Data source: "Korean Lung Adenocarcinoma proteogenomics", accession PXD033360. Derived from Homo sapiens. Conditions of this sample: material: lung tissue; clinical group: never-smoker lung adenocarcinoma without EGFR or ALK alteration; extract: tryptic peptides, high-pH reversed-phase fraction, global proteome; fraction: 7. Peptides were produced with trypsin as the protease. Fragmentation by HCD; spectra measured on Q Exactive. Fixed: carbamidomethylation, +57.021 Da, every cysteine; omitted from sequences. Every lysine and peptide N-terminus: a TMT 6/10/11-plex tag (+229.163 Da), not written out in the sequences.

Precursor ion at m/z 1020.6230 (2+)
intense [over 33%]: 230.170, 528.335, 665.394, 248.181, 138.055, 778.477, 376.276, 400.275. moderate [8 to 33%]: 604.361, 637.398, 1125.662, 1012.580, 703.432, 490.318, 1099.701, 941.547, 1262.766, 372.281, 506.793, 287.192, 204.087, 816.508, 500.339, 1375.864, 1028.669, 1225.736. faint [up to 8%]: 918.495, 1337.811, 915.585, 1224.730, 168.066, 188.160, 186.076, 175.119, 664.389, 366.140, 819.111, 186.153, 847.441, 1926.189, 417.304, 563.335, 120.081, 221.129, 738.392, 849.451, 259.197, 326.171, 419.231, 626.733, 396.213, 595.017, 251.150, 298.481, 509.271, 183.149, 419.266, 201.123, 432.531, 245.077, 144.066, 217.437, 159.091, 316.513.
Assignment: GLQHLYALVLVNNK [firm]
PTMs: only the fixed ones
Share of listed intensity explained: 72%
Backbone bonds with an ion: 13 of 13
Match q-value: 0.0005
Protein: Biglycan (BGN, P21810)
Organism: Homo sapiens
Observed mass: 2039.231 Da
Residues whose order the peaks leave open: none
Labelled peaks:
- cleaved tag, 230.170
- b3, 528.335
- b4, 665.394
- b5, 778.477
- y1, 376.276
- b2, 400.275
- y3, 604.361
- a4, 637.398
- b8, 1125.662
- b7, 1012.580
- y4, 703.432
- y2, 490.318
- y8, 1099.701
- b6, 941.547
- y9, 1262.766
- a2, 372.281
- b7^2, 506.793
- b1, 287.192
- y5, 816.508
- a3, 500.339
- y7, 1028.669
- b9 iso1, 1225.736
- b10, 1337.811
- y6, 915.585
- b9, 1224.730
- b8^2, 563.335
- a1, 259.197
- int(HL), 251.150